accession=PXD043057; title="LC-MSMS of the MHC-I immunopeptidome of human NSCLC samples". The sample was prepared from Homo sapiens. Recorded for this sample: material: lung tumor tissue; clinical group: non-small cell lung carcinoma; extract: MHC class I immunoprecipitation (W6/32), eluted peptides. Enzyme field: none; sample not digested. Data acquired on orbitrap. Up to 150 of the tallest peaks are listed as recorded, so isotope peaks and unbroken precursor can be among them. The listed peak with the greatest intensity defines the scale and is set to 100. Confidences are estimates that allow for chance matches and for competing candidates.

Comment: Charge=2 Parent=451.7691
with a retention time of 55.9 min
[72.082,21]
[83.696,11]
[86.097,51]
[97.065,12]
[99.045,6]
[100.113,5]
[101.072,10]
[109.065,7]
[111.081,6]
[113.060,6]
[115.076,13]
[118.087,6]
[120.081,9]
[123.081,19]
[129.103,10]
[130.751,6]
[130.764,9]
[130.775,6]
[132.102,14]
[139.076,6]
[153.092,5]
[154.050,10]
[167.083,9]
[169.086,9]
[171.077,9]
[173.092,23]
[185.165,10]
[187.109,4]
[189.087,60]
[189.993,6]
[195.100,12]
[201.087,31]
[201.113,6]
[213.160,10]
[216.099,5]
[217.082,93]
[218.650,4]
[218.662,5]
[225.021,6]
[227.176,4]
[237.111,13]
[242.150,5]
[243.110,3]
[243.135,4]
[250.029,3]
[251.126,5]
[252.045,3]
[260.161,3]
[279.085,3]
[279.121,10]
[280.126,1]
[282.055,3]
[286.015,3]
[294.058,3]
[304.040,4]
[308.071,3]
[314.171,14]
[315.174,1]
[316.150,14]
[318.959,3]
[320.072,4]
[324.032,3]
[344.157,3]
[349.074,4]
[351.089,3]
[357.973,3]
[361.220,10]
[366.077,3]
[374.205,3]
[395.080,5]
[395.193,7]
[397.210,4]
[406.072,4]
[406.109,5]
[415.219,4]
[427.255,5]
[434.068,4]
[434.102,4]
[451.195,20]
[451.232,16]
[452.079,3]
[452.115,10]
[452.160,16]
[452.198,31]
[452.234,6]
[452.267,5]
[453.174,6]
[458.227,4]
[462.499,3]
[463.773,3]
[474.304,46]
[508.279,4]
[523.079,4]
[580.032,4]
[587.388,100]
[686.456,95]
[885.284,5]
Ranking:
- SEVLLRSV [confident, 99%]
Molecular formula: C39H71N11O13; Calculated mass: 901.5233 Da; Intensity explained: 47%; Bonds covered: 5 of 7; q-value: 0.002; Protein match: Bone morphogenetic protein 5 (BMP5, P22003); Organism: Homo sapiens; Measured neutral mass: 901.524 Da
Labelled peaks: y5 587.388, y6 686.456, b2 217.082, a2 189.087, Imm-L/I 86.097, y4 474.304, Imm-V 72.082, b3 316.150, y3 361.220, VL-CO internal 185.165, VL internal 213.160, y1 118.087, y2-H2O 187.109, LL internal 227.176